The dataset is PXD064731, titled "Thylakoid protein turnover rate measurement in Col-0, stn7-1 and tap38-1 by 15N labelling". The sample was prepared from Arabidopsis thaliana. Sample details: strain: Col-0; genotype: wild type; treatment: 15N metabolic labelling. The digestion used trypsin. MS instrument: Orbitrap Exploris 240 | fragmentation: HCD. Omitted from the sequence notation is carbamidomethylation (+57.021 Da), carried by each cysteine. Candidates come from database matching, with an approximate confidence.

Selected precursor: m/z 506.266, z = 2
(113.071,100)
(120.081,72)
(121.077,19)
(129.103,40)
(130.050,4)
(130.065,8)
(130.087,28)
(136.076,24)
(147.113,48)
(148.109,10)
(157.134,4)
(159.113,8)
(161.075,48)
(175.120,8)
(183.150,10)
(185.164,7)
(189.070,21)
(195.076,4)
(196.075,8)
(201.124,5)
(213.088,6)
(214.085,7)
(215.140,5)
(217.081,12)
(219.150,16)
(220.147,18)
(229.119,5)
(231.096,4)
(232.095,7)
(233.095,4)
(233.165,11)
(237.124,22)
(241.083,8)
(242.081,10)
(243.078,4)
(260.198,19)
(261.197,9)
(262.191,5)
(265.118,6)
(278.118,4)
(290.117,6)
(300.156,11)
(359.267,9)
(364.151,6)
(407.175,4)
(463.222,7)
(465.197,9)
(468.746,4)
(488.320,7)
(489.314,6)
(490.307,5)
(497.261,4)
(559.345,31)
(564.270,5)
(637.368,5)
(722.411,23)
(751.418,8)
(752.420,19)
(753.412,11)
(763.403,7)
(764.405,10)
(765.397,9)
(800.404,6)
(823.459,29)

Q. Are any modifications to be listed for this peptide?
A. No.

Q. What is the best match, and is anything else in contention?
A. GMTYAEVIK
Posterior probability: 99%
Other possibilities: -

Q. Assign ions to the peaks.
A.
mz,ion
147.113,y1
161.075,a2
129.103,y1-H2O
559.345,y5
823.459,y7
130.087,y1-NH3
136.076,imm(Y)
722.411,y6
189.070,b2
260.198,y2
300.156,internal AEV
359.267,y3
465.197,internal TYAE
463.222,internal YAEV
364.151,internal YAE
290.117,b3
468.746,y8-H2O^2+
497.261,prec-H2O^2+

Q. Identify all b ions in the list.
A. b2 and b3.